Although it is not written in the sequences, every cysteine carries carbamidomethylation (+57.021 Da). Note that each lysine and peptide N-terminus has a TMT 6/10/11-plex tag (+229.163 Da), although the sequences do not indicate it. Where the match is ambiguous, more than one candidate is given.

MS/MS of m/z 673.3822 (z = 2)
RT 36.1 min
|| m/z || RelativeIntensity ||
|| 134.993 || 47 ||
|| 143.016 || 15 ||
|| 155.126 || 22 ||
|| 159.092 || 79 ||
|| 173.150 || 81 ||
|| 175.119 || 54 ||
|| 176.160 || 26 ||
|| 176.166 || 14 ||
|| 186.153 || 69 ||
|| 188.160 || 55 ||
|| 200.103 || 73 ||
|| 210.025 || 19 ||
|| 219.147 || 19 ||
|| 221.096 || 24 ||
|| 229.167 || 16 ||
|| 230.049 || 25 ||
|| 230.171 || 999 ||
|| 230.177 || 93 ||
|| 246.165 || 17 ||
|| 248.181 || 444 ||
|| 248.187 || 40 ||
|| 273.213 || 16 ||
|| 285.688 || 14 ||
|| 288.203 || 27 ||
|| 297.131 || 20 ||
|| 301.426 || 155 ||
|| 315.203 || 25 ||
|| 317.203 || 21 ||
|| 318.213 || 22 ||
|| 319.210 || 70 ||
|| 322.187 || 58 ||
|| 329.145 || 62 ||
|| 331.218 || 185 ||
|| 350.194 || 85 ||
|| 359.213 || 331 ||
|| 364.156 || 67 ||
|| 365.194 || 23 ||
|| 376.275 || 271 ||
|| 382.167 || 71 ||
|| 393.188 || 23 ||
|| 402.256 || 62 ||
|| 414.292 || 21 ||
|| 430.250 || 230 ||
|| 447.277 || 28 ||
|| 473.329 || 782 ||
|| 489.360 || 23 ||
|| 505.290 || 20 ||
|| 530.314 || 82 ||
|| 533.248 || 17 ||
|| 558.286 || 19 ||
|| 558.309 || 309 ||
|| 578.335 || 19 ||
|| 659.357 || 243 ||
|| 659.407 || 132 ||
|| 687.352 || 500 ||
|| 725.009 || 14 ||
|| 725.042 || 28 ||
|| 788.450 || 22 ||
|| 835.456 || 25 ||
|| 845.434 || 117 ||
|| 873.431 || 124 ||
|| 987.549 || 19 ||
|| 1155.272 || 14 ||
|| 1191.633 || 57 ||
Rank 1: EAQEWPK - confident
Modifications: only the fixed ones | Calculated mass: 1344.7443 Da | Mass error: +4.1 ppm | Matched intensity: 69% | Bonds covered: 6 of 6 | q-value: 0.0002 | Protein match: Progesterone immunomodulatory binding factor 1 (Pibf1, E9Q6K3) | Neutral mass: 1344.750 Da | Order not shown by the fragments: none
Fragment assignments:
y1	376.28
y2	473.33
y3	659.41
y4	788.45
y6	987.55
b1	359.21
b2	430.25
b3	558.31
b4	687.35
b5	873.43
a1	331.22
a2	402.26
a3	530.31
a4	659.36
a5	845.43
AQ internal	200.10
AQE internal	329.15
imm(W)	159.09
tag ion	230.17

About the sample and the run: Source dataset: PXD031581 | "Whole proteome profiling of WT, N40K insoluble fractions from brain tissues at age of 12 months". The sample derives from Mus musculus. The sample: run type: fraction series; material: hippocampus; time: 12 months of age; extract: RIPA-insoluble fraction (8 M urea, 2% SDS); tmt mix: wild type and N40K transgenic; fraction: 35. Cleaved with trypsin. Instrument: Q Exactive HF; fragmentation: HCD.